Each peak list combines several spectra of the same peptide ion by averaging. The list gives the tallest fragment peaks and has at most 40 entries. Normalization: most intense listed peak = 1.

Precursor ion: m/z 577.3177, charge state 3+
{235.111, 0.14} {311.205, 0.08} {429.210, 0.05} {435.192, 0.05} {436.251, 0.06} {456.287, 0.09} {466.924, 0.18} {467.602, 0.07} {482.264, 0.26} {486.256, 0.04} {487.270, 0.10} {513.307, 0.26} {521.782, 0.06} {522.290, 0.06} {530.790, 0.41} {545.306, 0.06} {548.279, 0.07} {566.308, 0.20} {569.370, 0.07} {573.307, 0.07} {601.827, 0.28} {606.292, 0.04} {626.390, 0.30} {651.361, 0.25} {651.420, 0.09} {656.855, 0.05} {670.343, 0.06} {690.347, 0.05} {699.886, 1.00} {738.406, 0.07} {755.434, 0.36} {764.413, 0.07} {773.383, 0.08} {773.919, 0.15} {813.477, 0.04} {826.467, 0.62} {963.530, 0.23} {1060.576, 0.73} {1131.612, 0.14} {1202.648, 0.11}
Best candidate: SPFPVAAPHAELGPIAR, near certain
Calculated monoisotopic mass: 1728.9311 Da | Cleavages seen: 11 of 16
What each peak is: 235.111 (int. PH); 429.210 (b4); 435.192 (int. PHAE); 436.251 (int. PVAAP); 456.287 (y4); 466.924 (y14³⁺); 482.264 (y9²⁺); 513.307 (y5); 521.782 (y10-H2O²⁺); 522.290 (y10-H2O²⁺ 13C); 530.790 (y10²⁺); 548.279 (int. PHAEL); 566.308 (y11²⁺); 573.307 (int. PVAAPH); 601.827 (y12²⁺); 626.390 (y6); 651.361 (y13²⁺); 670.343 (b7); 699.886 (y14²⁺); 738.406 (y7-NH3); 755.434 (y7); 764.413 (y15-H2O²⁺); 826.467 (y8); 963.530 (y9); 1060.576 (y10); 1131.612 (y11); 1202.648 (y12)

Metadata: Organism of origin: Zea mays. Ions fragmented via CID.